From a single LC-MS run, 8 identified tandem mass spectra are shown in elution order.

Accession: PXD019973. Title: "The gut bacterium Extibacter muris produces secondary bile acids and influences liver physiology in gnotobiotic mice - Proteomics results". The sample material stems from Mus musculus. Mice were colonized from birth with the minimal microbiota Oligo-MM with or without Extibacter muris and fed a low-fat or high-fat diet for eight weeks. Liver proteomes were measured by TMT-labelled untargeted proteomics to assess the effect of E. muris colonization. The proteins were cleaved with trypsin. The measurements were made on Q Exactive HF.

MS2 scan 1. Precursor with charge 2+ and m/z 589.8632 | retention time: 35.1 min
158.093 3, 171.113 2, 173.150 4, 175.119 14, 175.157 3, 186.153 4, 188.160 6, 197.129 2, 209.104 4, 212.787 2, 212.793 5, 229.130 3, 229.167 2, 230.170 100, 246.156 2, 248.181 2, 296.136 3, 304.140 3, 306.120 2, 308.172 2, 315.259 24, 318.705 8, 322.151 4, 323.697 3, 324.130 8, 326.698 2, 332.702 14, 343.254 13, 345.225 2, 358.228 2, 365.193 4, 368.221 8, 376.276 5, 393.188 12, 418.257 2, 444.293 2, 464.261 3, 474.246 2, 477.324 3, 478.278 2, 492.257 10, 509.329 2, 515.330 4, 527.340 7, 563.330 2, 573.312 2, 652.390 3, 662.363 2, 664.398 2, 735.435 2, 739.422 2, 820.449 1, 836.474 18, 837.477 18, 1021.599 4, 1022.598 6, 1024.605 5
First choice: (+229.16)-IPSHAVVAR 99%
Chemical formula: C50[13C]4H92N15[15N]O13 | Monoisotopic mass: 1177.7134 Da | Taxon: Mus musculus | Measured neutral mass: 1177.712 Da | Stretches of unproven order: none
Fragment ions:
y1-NH3: 158.093
y1: 175.119
y2-NH3: 229.130
whole tag: 230.170
y2: 246.156
internal-SHA: 296.136
internal-PSH-H2O: 304.140
internal-HAV: 308.172
a1: 315.259
internal-PSH: 322.151
b4-H2O^2: 323.697
y6^2: 326.698
b4^2: 332.702
b1: 343.254
y3: 345.225
b5^2: 368.221
internal-PSHA: 393.188
y4: 444.293
internal-PSHAV: 492.257
b3-H2O: 509.329
y5: 515.330
b3: 527.340
y6: 652.390
b4: 664.398
b5: 735.435
y7: 739.422
y8: 836.474
y8 M+1: 837.477

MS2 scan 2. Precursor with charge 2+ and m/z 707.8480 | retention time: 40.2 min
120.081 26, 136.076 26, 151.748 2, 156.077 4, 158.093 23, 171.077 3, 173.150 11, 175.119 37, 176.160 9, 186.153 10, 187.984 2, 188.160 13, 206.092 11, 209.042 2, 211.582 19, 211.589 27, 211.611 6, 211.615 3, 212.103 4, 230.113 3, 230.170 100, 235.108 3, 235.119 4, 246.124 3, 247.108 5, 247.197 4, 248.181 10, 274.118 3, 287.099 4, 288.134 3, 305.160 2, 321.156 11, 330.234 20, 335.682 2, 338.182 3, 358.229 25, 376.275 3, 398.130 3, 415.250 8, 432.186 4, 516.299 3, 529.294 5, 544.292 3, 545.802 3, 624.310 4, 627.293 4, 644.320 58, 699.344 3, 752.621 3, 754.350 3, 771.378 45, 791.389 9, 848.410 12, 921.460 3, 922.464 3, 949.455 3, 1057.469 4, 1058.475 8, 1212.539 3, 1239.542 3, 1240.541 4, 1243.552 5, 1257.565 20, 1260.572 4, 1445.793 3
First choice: (+229.16)-QGNDFGTQYR 99%
Chemical formula: C58[13C]4H92N17[15N]O20 | Monoisotopic mass: 1413.6840 Da | Taxon: Mus musculus | Measured neutral mass: 1413.681 Da | Stretches of unproven order: none
Fragment ions:
immonium F: 120.081
immonium Y: 136.076
y1-NH3: 158.093
y1: 175.119
internal-TQ-H2O: 212.103
internal-TQ: 230.113
whole tag: 230.170
internal-GND: 287.099
y2-NH3: 321.156
a1: 330.234
y2: 338.182
b1: 358.229
b2: 415.250
b3: 529.294
y5: 624.310
b4-NH3: 627.293
b4: 644.320
y6-NH3: 754.350
y6: 771.378
b5: 791.389
b6: 848.410
a7: 921.460
a7 M+1: 922.464
b7: 949.455
y9: 1057.469

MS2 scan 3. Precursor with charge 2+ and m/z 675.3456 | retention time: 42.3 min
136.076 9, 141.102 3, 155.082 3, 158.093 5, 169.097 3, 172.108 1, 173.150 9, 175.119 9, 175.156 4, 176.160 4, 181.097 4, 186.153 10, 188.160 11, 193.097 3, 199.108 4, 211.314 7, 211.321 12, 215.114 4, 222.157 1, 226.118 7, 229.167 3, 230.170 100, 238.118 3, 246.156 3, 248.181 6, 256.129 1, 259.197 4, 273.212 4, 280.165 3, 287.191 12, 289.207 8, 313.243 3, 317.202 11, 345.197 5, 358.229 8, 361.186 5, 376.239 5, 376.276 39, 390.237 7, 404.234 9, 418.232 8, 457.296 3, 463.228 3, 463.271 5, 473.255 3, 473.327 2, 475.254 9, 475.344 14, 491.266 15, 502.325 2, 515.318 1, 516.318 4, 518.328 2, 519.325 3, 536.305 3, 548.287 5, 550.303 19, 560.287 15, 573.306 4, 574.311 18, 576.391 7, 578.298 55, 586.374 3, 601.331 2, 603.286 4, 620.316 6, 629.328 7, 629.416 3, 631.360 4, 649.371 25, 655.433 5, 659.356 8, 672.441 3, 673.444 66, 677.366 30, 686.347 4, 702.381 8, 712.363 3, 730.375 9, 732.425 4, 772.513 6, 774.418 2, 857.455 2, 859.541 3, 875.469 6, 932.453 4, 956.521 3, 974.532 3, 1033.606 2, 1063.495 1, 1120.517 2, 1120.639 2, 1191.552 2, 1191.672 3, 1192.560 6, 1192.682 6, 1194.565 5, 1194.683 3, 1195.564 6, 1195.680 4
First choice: (+229.16)-GMGPGTPAGYGR 90%
Chemical formula: C55[13C]4H93N16[15N]O17S | Monoisotopic mass: 1348.6761 Da | Taxon: Mus musculus | Measured neutral mass: 1348.677 Da | Stretches of unproven order: P4-G5, P7-G11
Fragment ions:
immonium Y: 136.076
y1-NH3: 158.093
y1: 175.119
y2-NH3: 215.114
whole tag: 230.170
a1: 259.197
b1: 287.191
y7^2: 361.186
a2: 390.237
b2: 418.232
b3: 475.254
a5: 601.331
y6-NH3: 603.286
y6: 620.316
b5: 629.328
a6: 702.381
b6-H2O: 712.363
b6: 730.375
y10: 932.453
y11: 1063.495

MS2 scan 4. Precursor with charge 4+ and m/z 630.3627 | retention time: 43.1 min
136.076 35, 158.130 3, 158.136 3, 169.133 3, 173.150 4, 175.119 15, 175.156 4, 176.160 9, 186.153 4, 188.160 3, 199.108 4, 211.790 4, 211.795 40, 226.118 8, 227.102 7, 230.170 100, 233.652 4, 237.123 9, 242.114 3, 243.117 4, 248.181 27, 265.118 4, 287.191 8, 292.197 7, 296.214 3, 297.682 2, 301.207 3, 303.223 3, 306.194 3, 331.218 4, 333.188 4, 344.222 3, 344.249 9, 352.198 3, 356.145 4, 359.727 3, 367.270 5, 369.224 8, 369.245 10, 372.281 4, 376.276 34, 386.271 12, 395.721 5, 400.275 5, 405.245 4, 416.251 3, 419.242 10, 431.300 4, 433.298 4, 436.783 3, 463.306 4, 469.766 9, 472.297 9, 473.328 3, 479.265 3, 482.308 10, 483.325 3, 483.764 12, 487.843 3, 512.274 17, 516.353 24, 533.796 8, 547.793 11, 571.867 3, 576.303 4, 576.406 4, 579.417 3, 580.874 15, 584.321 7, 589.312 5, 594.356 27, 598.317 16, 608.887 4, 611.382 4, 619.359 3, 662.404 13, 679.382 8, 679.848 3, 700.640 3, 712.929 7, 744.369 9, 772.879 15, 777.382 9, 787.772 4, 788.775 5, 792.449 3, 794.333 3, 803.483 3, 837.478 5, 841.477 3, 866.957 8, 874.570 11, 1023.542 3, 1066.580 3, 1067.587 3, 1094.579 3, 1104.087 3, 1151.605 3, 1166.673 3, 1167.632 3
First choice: (+229.16)-RPQPEEGATYEGIQK(+229.16)K(+229.16) 99%
Chemical formula: C103[13C]12H187N26[15N]3O33 | Monoisotopic mass: 2517.4160 Da | Taxon: Mus musculus | Measured neutral mass: 2517.422 Da | Stretches of unproven order: P4-E5
Fragment ions:
immonium Y: 136.076
whole tag: 230.170
b2-NH3^2: 233.652
b3-NH3^2: 297.682
b3^2: 306.194
internal-PEE: 356.145
y2^2: 367.270
y1: 376.276
b1: 386.271
b5^2: 419.242
y3^2: 431.300
b2: 483.325
b6^2: 483.764
y4^2: 487.843
b7^2: 512.274
y5^2: 516.353
b8^2: 547.793
y6-H2O^2: 571.867
y6^2: 580.874
b9-H2O^2: 589.312
b3-NH3: 594.356
b9^2: 598.317
b3: 611.382
y7^2: 662.404
b10^2: 679.848
y8^2: 712.929
b11^2: 744.369
b12^2: 772.879
b5: 837.478
y11^2: 841.477
b7: 1023.542
a8: 1066.580
a8 M+1: 1067.587
b8: 1094.579

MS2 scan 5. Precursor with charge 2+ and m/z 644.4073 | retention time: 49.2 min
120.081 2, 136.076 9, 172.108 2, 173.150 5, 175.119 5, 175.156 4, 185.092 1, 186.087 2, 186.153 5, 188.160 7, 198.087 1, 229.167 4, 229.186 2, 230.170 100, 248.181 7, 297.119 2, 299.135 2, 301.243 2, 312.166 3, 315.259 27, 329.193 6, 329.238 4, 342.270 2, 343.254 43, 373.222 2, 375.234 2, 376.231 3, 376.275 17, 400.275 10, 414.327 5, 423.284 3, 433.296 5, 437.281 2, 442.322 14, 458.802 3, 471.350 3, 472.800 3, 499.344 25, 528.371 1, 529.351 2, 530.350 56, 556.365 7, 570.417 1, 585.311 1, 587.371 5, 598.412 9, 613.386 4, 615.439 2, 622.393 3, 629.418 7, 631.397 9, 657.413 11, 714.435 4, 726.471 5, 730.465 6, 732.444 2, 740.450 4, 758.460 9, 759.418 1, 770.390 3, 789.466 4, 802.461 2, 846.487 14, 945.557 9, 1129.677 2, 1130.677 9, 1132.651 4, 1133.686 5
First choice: (+229.16)-LVGGTTPGK(+229.16) 99%
Chemical formula: C52[13C]8H104N12[15N]2O16 | Monoisotopic mass: 1286.7964 Da | Taxon: Mus musculus | Measured neutral mass: 1286.800 Da | Stretches of unproven order: none
Fragment ions:
whole tag: 230.170
a1: 315.259
b1: 343.254
y1: 376.275
a2: 414.327
y2: 433.296
b2: 442.322
a3: 471.350
b3: 499.344
a4: 528.371
y3: 530.350
b4: 556.365
y4-H2O: 613.386
a5: 629.418
y4: 631.397
b5: 657.413
y5-H2O: 714.435
a6: 730.465
y5: 732.444
b6-H2O: 740.450
b6: 758.460
y6: 789.466
y7: 846.487
y8: 945.557

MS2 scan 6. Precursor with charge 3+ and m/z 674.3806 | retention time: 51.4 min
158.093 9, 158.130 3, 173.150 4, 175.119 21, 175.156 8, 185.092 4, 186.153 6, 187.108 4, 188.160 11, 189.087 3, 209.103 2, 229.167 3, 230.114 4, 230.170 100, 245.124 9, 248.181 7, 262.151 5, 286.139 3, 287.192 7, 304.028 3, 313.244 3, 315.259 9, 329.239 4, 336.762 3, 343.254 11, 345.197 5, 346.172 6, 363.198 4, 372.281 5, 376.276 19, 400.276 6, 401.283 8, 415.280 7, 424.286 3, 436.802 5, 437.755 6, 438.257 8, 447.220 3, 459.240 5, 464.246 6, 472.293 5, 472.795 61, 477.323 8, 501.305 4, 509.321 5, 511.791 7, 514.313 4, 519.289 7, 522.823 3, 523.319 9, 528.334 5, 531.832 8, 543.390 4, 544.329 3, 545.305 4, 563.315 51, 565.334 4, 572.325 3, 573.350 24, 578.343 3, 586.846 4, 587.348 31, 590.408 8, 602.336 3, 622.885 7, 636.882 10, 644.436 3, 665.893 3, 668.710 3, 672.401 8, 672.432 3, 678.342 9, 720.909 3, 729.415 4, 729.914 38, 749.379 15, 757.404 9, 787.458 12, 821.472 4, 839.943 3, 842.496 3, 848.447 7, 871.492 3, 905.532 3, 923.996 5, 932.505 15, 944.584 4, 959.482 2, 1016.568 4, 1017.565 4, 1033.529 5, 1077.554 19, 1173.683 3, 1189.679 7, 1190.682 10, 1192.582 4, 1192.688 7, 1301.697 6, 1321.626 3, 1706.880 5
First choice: (+229.16)-LK(+229.16)EDTQVADVTTSR 99%
Chemical formula: C80[13C]8H151N21[15N]2O30 | Monoisotopic mass: 2020.1206 Da | Taxon: Mus musculus | Measured neutral mass: 2020.120 Da | Stretches of unproven order: none
Fragment ions:
y1-NH3: 158.093
y1: 175.119
internal-TS: 189.087
internal-TQ: 230.114
whole tag: 230.170
y2-NH3: 245.124
y2: 262.151
internal-VAD: 286.139
a1: 315.259
b1: 343.254
y3-NH3: 346.172
y3: 363.198
b3^2: 415.280
y4-NH3: 447.220
y4: 464.246
b4^2: 472.795
b5-H2O^2: 514.313
b5^2: 523.319
y5-H2O: 545.305
y5: 563.315
b6-H2O^2: 578.343
b6^2: 587.348
internal-K(+229.16)ED: 602.336
b7^2: 636.882
precursor-NH3^3: 668.710
b8^2: 672.401
y6: 678.342
b9-H2O^2: 720.909
b9^2: 729.914
y7: 749.379
y13^2: 839.943
y8: 848.447
b12-H2O^2: 871.492
b4: 944.584
y9-NH3: 959.482
y10: 1077.554
b6: 1173.683
y11: 1192.582
y12: 1321.626

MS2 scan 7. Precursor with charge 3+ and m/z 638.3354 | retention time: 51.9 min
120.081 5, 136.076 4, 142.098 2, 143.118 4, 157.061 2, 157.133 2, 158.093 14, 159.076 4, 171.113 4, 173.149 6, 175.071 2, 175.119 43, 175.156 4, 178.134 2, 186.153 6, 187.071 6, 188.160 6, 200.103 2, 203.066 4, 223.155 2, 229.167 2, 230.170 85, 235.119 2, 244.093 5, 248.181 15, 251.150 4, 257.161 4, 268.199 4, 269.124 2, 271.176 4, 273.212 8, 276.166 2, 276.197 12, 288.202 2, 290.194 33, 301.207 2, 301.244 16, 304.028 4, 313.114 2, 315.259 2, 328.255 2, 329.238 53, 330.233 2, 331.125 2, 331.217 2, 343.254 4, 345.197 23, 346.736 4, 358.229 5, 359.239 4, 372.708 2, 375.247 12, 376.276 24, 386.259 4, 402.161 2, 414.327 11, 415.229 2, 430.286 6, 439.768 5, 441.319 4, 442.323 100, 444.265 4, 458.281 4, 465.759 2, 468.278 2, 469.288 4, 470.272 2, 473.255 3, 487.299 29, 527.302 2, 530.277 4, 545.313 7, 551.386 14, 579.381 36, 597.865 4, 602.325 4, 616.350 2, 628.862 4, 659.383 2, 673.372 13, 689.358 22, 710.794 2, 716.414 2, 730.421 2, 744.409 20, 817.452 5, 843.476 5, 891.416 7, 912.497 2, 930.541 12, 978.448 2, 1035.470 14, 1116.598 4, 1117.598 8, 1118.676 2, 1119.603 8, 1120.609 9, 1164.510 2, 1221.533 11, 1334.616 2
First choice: (+229.16)-VIHLGEGSSDSDQAIR 99%
Chemical formula: C77[13C]4H134N23[15N]O29 | Monoisotopic mass: 1911.9853 Da | Taxon: Mus musculus | Measured neutral mass: 1911.984 Da | Stretches of unproven order: S9-D10
Fragment ions:
internal-LG-CO: 143.118
internal-SS-H2O: 157.061
y1-NH3: 158.093
internal-GE-CO: 159.076
internal-LG: 171.113
internal-SS: 175.071
y1: 175.119
internal-GE: 187.071
internal-QA: 200.103
internal-SD: 203.066
internal-IH-CO: 223.155
whole tag: 230.170
internal-DQ: 244.093
internal-IH: 251.150
y2-NH3: 271.176
y2: 288.202
b3^2: 290.194
a1: 301.244
internal-SDQ-H2O: 313.114
b1: 329.238
internal-SDQ: 331.125
b4^2: 346.736
y3: 359.239
b5^2: 375.247
internal-SDQA: 402.161
a2: 414.327
b6^2: 439.768
b2: 442.323
b7^2: 468.278
y4-H2O: 469.288
y4-NH3: 470.272
y4: 487.299
a3: 551.386
b3: 579.381
y5: 602.325
y6: 689.358
y8: 891.416
y9: 978.448
y10: 1035.470
y11: 1164.510
y12: 1221.533
y13: 1334.616

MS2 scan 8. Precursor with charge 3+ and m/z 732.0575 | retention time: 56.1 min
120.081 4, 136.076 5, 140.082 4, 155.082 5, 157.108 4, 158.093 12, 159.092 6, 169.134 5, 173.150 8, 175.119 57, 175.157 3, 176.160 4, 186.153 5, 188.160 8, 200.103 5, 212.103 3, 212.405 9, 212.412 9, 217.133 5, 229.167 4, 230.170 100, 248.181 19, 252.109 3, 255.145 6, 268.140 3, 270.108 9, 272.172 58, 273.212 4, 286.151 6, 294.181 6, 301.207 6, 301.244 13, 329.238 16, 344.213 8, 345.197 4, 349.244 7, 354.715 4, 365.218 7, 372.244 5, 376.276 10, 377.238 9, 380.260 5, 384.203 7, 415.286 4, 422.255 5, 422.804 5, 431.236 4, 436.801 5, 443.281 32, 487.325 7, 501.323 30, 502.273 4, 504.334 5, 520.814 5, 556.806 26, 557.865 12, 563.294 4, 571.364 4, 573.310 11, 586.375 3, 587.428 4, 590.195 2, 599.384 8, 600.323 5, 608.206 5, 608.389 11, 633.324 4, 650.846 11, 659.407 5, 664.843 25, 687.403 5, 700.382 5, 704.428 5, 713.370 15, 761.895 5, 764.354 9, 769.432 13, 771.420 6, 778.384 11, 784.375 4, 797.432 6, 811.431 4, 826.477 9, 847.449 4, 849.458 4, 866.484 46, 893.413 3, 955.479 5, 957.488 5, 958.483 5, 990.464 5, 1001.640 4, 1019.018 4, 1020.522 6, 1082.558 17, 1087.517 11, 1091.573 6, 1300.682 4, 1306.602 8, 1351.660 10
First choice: (+229.16)-VNPFRPGDSEPPVAAGAQR 99%
Chemical formula: C93[13C]4H153N28[15N]O29 | Monoisotopic mass: 2193.1494 Da | Taxon: Mus musculus | Measured neutral mass: 2193.151 Da | Stretches of unproven order: P3-F4, P6-D8, G16-Q18
Fragment ions:
immonium F: 120.081
y1-H2O: 157.108
y1-NH3: 158.093
y1: 175.119
internal-AAG: 200.103
whole tag: 230.170
internal-PGD: 270.108
y2-NH3: 286.151
internal-PPV: 294.181
a1: 301.244
b1: 329.238
internal-PPVA: 365.218
a2: 415.286
b5^2: 422.255
y4: 431.236
b2: 443.281
y5: 502.273
b8^2: 556.806
y6: 573.310
b9^2: 600.323
a4: 659.407
b10^2: 664.843
b4: 687.403
b11^2: 713.370
b12^2: 761.895
y8: 769.432
b13^2: 811.431
b5-NH3: 826.477
y9-NH3: 849.458
y9: 866.484
y11: 1082.558
y14: 1351.660